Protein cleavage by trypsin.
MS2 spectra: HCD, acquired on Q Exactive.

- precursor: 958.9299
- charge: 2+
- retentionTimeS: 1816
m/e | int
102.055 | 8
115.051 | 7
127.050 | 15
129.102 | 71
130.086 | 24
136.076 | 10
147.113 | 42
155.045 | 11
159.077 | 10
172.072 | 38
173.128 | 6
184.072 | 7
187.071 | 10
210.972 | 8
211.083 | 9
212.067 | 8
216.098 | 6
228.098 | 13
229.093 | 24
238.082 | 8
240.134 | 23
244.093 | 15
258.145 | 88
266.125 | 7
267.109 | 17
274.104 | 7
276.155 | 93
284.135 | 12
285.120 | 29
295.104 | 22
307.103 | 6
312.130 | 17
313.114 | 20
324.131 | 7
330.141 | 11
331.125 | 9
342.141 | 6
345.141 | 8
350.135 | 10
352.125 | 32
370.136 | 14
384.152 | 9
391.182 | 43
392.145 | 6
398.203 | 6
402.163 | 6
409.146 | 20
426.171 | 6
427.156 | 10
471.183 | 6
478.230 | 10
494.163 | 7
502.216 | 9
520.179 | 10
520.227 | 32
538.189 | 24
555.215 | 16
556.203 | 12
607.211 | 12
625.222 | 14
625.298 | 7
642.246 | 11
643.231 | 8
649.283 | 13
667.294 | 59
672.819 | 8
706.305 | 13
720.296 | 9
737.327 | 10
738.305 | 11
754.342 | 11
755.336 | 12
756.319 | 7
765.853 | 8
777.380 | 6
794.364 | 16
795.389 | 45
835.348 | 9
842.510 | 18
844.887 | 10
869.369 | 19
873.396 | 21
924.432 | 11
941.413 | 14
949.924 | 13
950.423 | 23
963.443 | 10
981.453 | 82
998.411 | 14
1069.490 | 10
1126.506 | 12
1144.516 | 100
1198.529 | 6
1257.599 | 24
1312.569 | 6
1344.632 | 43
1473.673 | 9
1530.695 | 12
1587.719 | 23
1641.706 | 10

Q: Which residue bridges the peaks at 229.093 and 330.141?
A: The residue matching the gap of 101.048 is threonine (T), residue mass 101.048.

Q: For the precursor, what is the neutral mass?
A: 1915.845 Da, obtained as 2 × (m/z − 1.00728).

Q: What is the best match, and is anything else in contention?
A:
1. GNGTGGESIYGEKFEDEK, firm

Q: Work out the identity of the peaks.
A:
102.06	imm E
115.05	internal GG
129.10	y1-H2O
130.09	y1-NH3
136.08	imm Y
147.11	y1
155.05	b2-NH3
159.08	internal GT
172.07	b2
187.07	internal GE
211.08	b3-H2O
212.07	b3-NH3
216.10	internal GTG
229.09	b3
244.09	internal GGE
258.15	y2-H2O
274.10	internal GES
276.16	y2
312.13	b4-H2O
313.11	b4-NH3
330.14	b4
331.13	internal GGES
345.14	internal TGGE
350.14	internal YGE
370.14	b5-NH3
391.18	y3
392.15	internal FED
426.17	b6-H2O
427.16	b6-NH3
478.23	internal YGEK
502.22	y4-H2O
520.23	y4
555.22	b7-H2O
556.20	b7-NH3
642.25	b8-H2O
643.23	b8-NH3
649.28	y5-H2O
667.29	y5
672.82	y11++
755.34	b9-H2O
756.32	b9-NH3
765.85	y13++
777.38	y6-H2O
794.36	y14++
795.39	y6
844.89	y15++
873.40	y16++
924.43	y7
949.92	precursor-H2O++
950.42	precursor-NH3++
963.44	y8-H2O
981.45	y8
1126.51	y9-H2O
1144.52	y9
1257.60	y10
1344.63	y11
1473.67	y12
1530.70	y13
1587.72	y14
1641.71	b16

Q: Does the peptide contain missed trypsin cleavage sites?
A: missed=1; after K13.

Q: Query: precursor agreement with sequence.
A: m/z calculated: 958.9291. Resulting error: +0.9 ppm.

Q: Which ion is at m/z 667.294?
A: m/z 667.294 = y5; the last 5 residues (FEDEK), charge 1+.